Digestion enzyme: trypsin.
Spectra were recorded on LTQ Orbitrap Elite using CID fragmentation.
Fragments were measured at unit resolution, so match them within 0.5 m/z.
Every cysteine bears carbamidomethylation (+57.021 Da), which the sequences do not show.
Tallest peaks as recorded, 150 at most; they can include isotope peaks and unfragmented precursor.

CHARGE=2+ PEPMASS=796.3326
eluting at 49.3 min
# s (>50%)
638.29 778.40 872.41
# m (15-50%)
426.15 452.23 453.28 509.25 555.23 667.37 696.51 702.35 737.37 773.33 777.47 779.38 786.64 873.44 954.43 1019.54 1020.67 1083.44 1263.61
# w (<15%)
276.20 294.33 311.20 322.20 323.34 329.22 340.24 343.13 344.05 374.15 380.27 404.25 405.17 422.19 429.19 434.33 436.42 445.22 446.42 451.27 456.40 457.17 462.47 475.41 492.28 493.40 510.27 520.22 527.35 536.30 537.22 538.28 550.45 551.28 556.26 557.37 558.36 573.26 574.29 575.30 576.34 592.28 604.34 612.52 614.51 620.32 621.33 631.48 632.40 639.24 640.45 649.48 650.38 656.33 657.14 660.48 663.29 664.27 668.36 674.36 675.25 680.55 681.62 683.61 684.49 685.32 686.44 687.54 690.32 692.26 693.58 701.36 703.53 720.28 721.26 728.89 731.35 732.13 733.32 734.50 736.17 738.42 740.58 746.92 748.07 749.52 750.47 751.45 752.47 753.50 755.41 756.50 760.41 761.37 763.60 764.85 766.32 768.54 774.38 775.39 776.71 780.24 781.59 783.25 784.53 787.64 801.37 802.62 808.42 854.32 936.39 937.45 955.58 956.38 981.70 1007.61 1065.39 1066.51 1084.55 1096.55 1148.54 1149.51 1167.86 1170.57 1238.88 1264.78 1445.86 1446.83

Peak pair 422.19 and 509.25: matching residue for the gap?
The difference is 87.06, which corresponds to serine (S), residue mass 87.03.

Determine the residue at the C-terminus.
K, that is, lysine.

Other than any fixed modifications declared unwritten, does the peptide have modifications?
Yes. Present: oxidation on M12.

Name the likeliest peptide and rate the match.
1. EAQDEFAYESQM(+15.99)K, confident

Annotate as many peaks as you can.
276.20  y2-H2O
311.20  b3-H2O
329.22  b3
404.25  y3-H2O
422.19  y3
426.15  b4-H2O
492.28  y4-NH3
509.25  y4
555.23  b5-H2O
573.26  b5
620.32  y5-H2O
638.29  y5
639.24  y5 isotope
687.54  y11-H2O++
696.51  y11++
702.35  b6-H2O
703.53  b6-H2O isotope
720.28  b6
721.26  b6 isotope
773.33  b7-H2O
774.38  b7-H2O isotope
801.37  y6
872.41  y7
873.44  y7 isotope
936.39  b8-H2O
954.43  b8
955.58  b8 isotope
1019.54  y8
1020.67  y8 isotope
1066.51  b9-NH3
1083.44  b9
1084.55  b9 isotope
1148.54  y9
1149.51  y9 isotope
1170.57  b10
1263.61  y10
1264.78  y10 isotope

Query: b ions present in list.
b3, b5, b6, b8, b9 and b10.